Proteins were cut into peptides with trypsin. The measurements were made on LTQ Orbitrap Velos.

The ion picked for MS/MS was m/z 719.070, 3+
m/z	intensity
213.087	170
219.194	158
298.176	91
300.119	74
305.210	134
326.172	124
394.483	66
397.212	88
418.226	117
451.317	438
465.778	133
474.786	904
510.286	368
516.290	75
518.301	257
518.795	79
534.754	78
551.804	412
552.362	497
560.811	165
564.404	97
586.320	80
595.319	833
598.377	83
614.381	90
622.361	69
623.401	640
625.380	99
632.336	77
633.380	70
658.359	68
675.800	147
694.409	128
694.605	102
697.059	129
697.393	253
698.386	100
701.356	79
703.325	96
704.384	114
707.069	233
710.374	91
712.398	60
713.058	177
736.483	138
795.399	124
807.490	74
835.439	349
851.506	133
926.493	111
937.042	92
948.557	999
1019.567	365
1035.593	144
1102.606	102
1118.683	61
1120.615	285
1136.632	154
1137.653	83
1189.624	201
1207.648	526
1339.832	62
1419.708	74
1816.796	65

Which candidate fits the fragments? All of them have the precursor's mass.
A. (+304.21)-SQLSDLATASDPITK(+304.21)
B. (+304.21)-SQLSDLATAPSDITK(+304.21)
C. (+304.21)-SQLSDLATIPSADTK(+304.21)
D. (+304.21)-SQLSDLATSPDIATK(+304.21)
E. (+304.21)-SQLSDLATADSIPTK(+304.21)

Candidate D. Count the b and y ions that match: 9 for A, 9 for B, 9 for C, 16 for D and 9 for E.

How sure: 99%
Assignments: 451.317 (y1), 552.362 (y2), 623.401 (y3), 736.483 (y4), 851.506 (y5), 948.557 (y6), 474.786 (y6 2+), 1035.593 (y7), 518.301 (y7 2+), 1136.632 (y8), 633.380 (b3), 835.439 (b5), 1019.567 (b7), 1120.615 (b8), 1207.648 (b9), 1419.708 (b11), 465.778 (y6-H2O 2+), 1102.606 (b8-H2O), 1189.624 (b9-H2O), 713.058 (prec-H2O 3+), 213.087 (internal PD), 300.119 (internal SPD), 326.172 (internal PDI), 305.210 (whole tag)